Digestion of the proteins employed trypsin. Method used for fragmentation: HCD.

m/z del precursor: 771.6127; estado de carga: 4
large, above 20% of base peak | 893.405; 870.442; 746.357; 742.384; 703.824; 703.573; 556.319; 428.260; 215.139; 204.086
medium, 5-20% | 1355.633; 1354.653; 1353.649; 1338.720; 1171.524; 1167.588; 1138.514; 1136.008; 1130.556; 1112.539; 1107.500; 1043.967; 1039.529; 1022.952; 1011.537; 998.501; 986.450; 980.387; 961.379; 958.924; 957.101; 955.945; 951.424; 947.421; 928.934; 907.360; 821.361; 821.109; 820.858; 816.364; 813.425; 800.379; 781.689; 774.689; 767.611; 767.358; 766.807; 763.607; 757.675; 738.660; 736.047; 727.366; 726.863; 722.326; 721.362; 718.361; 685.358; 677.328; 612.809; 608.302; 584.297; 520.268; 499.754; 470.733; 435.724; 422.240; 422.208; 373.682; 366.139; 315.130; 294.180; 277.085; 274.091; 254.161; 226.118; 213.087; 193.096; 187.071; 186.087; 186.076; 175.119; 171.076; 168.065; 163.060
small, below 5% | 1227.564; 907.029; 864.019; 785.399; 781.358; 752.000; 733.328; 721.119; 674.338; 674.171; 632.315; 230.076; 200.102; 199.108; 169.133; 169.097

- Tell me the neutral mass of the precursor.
  3082.422 Da, where the mass equals 4 times (m/z − 1.00728).

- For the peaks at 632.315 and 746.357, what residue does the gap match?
  Measured gap 114.042 versus residue mass 114.043: a match to asparagine (N).

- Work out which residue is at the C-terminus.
  The residue is valine (V).

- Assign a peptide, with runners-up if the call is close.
  1) RPQYSNPPVQGEVM[Oxidation]EGADNQGAGEQGRPV: almost certain

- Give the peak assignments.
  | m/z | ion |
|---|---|
| 186.09 | internal QG |
| 187.07 | internal GE |
| 215.14 | y2 |
| 226.12 | internal PQ |
| 230.08 | internal DN |
| 254.16 | b2 |
| 277.09 | internal M[Oxidation]E |
| 294.18 | internal PPV |
| 315.13 | internal QGE |
| 373.68 | b6++ |
| 422.21 | b7++ |
| 422.24 | internal PPVQ |
| 428.26 | y4 |
| 435.72 | y9++ |
| 470.73 | b8++ |
| 499.75 | y10++ |
| 520.27 | b9++ |
| 556.32 | y5 |
| 584.30 | b10++ |
| 608.30 | internal PPVQGE |
| 612.81 | b11++ |
| 632.32 | b5 |
| 677.33 | b12++ |
| 685.36 | y6 |
| 718.36 | a6 |
| 726.86 | b13++ |
| 727.37 | b13++ iso1 |
| 742.38 | y7 |
| 746.36 | b6 |
| 767.36 | precursor-NH3++++ |
| 767.61 | precursor-NH3++++ iso1 |
| 800.38 | b14++ |
| 813.43 | y8 |
| 816.36 | y16++ |
| 870.44 | y9 |
| 893.41 | b16++ |
| 928.93 | b17++ |
| 957.10 | b27+++ |
| 958.92 | y19++ |
| 986.45 | b18++ |
| 998.50 | y10 |
| 1011.54 | a9 |
| 1022.95 | y20++ |
| 1039.53 | b9 |
| 1107.50 | b20++ |
| 1112.54 | y11 |
| 1136.01 | b21++ |
| 1167.59 | b10 |
| 1171.52 | b22++ |
| 1227.56 | y12 |
| 1353.65 | b12 |
| 1354.65 | b12 iso1 |
| 1355.63 | y14 |

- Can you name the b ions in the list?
  b2, b5, b6, b7, b8, b9, b10, b11, b12, b13, b14, b16, b17, b18, b20, b21, b22 and b27.

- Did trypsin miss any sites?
  No site was missed.

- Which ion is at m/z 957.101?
  Peak m/z 957.101 -> b27+++: the first 27 residues (RPQYSNPPVQGEVMEGADNQGAGEQGR), charge 3+.